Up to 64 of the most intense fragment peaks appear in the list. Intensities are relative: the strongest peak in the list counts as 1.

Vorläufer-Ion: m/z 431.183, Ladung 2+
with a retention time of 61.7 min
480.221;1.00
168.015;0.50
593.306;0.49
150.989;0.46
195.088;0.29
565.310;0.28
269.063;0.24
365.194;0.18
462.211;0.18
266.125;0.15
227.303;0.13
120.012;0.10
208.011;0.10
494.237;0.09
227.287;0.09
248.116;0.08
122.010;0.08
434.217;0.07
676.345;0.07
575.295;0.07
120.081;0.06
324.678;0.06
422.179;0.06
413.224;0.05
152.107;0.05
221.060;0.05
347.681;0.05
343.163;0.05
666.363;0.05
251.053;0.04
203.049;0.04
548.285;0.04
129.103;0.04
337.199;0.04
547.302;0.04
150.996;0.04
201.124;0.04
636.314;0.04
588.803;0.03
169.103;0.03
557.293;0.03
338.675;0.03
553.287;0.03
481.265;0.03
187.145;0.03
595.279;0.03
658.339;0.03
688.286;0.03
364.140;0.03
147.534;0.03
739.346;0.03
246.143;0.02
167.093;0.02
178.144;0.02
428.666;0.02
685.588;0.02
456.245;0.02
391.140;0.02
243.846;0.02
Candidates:
  HGAVDLTC(+45.99), probability 0.99
Formula: C34H56N10O12S2; Monoisotopic mass: 860.3521 Da; Matched intensity: 64%; Residues the ladder does not order: H1-G2
Peak assignments:
| m/z | ion |
|---|---|
| 167.093 | a2 |
| 168.015 | y1 |
| 195.088 | b2 |
| 248.116 | b3-H2O |
| 251.053 | y2-H2O |
| 266.125 | b3 |
| 269.063 | y2 |
| 337.199 | a4 |
| 338.675 | b7-H2O^2 |
| 343.163 | int(GAVD) |
| 347.681 | b7^2 |
| 364.140 | y3-H2O |
| 365.194 | b4 |
| 422.179 | parent-H2O^2 |
| 462.211 | b5-H2O |
| 480.221 | b5 |
| 565.310 | a6 |
| 575.295 | b6-H2O |
| 593.306 | b6 |
| 676.345 | b7-H2O |

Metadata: Taxon: Arabidopsis thaliana. Conditions of this sample: strain: Col-0; material: seedlings, 7-day-old; extract: streptavidin pull-down of biotinylated proteins, on-bead trypsin digest. Enzyme used for proteolysis: trypsin. Acquisition: HCD on Orbitrap Exploris 480.